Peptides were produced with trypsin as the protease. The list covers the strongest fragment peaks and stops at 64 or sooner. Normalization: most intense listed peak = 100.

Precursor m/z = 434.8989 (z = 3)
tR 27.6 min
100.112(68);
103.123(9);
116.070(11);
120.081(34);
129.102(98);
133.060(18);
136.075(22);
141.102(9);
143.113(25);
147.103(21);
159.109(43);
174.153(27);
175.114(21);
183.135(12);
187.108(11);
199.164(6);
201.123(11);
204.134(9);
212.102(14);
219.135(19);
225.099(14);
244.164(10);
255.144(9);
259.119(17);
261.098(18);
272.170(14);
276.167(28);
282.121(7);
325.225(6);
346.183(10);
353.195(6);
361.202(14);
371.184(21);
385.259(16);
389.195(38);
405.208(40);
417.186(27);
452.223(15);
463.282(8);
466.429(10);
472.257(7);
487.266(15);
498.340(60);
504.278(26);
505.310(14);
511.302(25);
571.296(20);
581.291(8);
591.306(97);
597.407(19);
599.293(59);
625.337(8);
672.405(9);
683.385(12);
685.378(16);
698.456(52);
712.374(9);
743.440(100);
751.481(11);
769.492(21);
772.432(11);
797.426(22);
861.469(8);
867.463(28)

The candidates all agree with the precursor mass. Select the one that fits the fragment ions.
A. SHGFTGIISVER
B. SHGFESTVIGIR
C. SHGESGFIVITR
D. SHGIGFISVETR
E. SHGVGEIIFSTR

Choose D, SHGIGFISVETR. Series b and y, matched ions: 2 for A, 2 for B, 3 for C, 9 for D and 3 for E.

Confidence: near certain, 99%
Ions assigned: y2 276.167 | y3 405.208 | y4 504.278 | y5 591.306 | b2 225.099 | b3 282.121 | b5 452.223 | b6 599.293 | b7 712.374 | b6-H2O 581.291 | a6 571.296 | Imm-F 120.081